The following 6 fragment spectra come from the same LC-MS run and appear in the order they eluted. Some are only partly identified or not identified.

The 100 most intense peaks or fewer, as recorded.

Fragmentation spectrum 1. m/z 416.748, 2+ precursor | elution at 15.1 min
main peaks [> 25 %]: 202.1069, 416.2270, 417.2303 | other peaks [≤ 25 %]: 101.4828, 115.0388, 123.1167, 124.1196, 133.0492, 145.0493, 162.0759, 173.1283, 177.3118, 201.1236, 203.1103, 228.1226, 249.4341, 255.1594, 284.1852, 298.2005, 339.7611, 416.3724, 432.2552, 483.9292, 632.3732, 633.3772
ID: SITVREK (low)
Measured neutral mass: 831.481 Da
Assigned peaks:
173.13 → a2
201.12 → b2
432.26 → y3
632.37 → y5
633.38 → y5 M+1

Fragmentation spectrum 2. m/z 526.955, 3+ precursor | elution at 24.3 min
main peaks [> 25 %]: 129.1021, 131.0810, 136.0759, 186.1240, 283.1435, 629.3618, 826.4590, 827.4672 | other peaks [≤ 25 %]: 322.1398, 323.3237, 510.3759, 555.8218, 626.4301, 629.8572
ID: SAYFVGKPNPLMVR (low)
Measured neutral mass: 1577.843 Da
Assigned peaks:
131.08 → a2
136.08 → immonium Y
186.12 → internal-GK
322.14 → b3
555.82 → y10^2
629.36 → y11^2
826.46 → y7
827.47 → y7 M+1

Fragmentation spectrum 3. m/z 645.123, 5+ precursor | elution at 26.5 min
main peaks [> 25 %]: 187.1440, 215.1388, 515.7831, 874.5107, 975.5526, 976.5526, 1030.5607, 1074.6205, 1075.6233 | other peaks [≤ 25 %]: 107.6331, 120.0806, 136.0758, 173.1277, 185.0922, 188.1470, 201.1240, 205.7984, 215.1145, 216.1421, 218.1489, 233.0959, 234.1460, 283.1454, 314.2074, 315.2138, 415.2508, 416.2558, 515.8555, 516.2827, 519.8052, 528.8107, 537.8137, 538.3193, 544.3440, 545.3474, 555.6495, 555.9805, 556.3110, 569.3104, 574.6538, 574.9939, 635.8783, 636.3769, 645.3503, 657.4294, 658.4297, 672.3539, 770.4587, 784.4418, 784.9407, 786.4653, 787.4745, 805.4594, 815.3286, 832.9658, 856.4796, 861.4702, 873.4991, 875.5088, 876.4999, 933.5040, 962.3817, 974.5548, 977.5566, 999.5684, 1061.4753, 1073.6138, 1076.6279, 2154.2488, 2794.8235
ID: NRDDAENFVFYEGPPTANGKPGIHHVIAR (fairly high)
Elemental formula: C143H213N43O43
Intensity explained: 8%
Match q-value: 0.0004
Measured neutral mass: 3220.579 Da
Assigned peaks:
120.08 → immonium F
136.08 → immonium Y
555.65 → y16^3
555.98 → y16^3 M+1
556.31 → y16^3 M+2
574.65 → y17^3
784.44 → y15^2
784.94 → y15^2 M+1
815.33 → b7
832.97 → y16^2
861.47 → y17^2
962.38 → b8
999.57 → y9
1061.48 → b9
Likely co-fragmented peptide: TIVTSELGGIVAK (2+, m/z 644.38): b2 215.14, y2 218.15, b3 314.21, b4 415.25, y6 544.34, y7 657.43, y8 786.47, y9 873.50, y11 1073.61

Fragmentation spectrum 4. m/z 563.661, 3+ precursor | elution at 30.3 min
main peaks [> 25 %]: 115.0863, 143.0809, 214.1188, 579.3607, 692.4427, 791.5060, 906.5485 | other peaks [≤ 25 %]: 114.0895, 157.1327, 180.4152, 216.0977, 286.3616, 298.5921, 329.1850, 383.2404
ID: AAAITNIQDVLPVHVK (fairly high)
Elemental formula: C76H129N21O22
Intensity explained: 77%
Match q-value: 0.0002
Measured neutral mass: 1687.961 Da
Assigned peaks:
115.09 → a2
143.08 → b2
214.12 → b3
216.10 → internal-TN
383.24 → y3
579.36 → y5
692.44 → y6
791.51 → y7
906.55 → y8

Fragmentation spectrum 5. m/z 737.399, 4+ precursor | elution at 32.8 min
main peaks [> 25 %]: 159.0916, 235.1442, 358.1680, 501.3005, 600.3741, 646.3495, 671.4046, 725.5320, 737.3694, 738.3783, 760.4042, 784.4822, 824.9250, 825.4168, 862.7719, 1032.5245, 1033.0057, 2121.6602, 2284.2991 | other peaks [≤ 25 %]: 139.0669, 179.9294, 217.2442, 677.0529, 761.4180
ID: VKQELTEHNLVVEEWGGDVIAVPVSAK (fairly high)
Elemental formula: C132H212N34O42
Intensity explained: 42%
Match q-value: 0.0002
Measured neutral mass: 2945.567 Da
Assigned peaks:
159.09 → immonium W
501.30 → y5
646.35 → b11^2
671.40 → y7
760.40 → b13^2
784.48 → y8
824.93 → b14^2

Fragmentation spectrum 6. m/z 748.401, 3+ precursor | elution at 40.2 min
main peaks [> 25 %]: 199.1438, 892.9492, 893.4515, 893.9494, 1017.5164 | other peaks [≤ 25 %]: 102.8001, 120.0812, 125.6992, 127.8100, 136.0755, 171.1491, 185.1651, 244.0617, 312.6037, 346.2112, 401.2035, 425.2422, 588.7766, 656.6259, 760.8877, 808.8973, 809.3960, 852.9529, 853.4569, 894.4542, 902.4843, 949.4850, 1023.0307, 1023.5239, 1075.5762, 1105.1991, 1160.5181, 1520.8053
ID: VVFLPAPTQLEETMDRLQR (low)
Measured neutral mass: 2242.181 Da
Assigned peaks:
120.08 → immonium F
171.15 → a2
199.14 → b2
346.21 → b3
401.20 → y6-NH3^2
808.90 → y13^2
809.40 → y13^2 M+1
892.95 → y15^2
893.45 → y15^2 M+1
893.95 → y15^2 M+2
894.45 → y15^2 M+3
949.49 → y16^2
1023.03 → y17^2
1023.52 → y17^2 M+1
1160.52 → y9-NH3

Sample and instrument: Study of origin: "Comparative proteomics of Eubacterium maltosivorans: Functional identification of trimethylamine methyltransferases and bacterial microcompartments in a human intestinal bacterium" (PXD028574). The sample was sourced from Eubacterium maltosivorans. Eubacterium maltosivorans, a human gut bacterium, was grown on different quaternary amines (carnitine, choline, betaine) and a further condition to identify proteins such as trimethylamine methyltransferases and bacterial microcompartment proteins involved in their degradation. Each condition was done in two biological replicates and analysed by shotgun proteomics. Cell pellets were sonicated, reduced (DTT), denatured (urea), alkylated (acrylamide), cleaned up by PAC on speedbeads, trypsin-digested overnight; peptides analysed by nanoLC-MS/MS on an Orbitrap Exploris 480. Recorded for this sample: material: cells; medium: basal medium with 2.5 g/L peptone and 2.5 g/L yeast extract; time: late exponential phase. The proteins had been digested by trypsin. Fragmentation: HCD; instrument: Orbitrap Exploris 480.